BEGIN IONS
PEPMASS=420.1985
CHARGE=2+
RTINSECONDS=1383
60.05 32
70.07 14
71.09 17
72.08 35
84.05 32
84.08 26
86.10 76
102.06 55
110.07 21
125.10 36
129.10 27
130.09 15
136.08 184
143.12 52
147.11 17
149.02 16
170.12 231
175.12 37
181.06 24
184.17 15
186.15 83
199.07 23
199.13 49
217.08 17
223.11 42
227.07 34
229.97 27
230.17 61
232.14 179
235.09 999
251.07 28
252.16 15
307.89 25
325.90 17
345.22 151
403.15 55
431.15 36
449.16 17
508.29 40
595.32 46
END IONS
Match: EDSYLGR - 0.99
Mods: none
Chemical formula: C35H54N10O14
Precursor error: +0.4 ppm
Share of listed intensity explained: 30%
Bonds covered: 5 of 6
Organism: Mus musculus
Neutral mass: 838.382 Da
Peak annotations:
Imm-Y	136.08
y2	232.14
y3	345.22
Imm-L/I	86.10
a1	102.06
y5	595.32
y4	508.29
y1	175.12
b2-H2O	227.07
Imm-S	60.05
Imm-E-H2O	84.05
a2	217.08

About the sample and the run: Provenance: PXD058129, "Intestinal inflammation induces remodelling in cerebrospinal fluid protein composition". The sample was taken from Mus musculus. Conditions of this sample: material: cerebrospinal fluid; extract: ENRICH-iST bead enrichment. Enzyme used for proteolysis: trypsin. Spectrometer: Q Exactive.